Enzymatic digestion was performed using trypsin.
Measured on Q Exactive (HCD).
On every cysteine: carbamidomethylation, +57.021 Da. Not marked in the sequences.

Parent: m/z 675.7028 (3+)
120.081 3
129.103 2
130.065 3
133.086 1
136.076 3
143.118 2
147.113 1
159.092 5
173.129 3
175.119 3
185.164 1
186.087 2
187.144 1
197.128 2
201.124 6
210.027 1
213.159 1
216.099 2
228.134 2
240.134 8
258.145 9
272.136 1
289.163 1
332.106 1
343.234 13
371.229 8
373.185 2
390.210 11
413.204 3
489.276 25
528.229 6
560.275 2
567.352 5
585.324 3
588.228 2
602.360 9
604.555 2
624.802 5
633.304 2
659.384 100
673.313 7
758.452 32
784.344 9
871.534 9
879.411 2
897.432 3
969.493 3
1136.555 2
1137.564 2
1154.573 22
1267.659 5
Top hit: ISGLPVTDDAGQLVGIVTNR [0.99]
Modified residues: none; Monoisotopic mass: 2024.0902 Da; Error: -1.8 ppm; Observed mass: 2024.087 Da
Labelled peaks: {"a2": 173.129, "y1": 175.119, "internal LV-CO": 185.164, "internal GQ": 186.087, "internal PV": 197.128, "b2": 201.124, "internal LV": 213.159, "internal TN": 216.099, "b3-H2O": 240.134, "b3": 258.145, "y2-NH3": 272.136, "y2": 289.163, "internal TDD": 332.106, "a4": 343.234, "b4": 371.229, "y3-NH3": 373.185, "y3": 390.210, "internal PVTD": 413.204, "y4": 489.276, "internal PVTDD": 528.229, "b6": 567.352, "y5": 602.360, "y6": 659.384, "y7": 758.452, "y8": 871.534, "b10": 969.493, "b12-H2O": 1136.555, "b12-H2O M+1": 1137.564, "b12": 1154.573, "b13": 1267.659}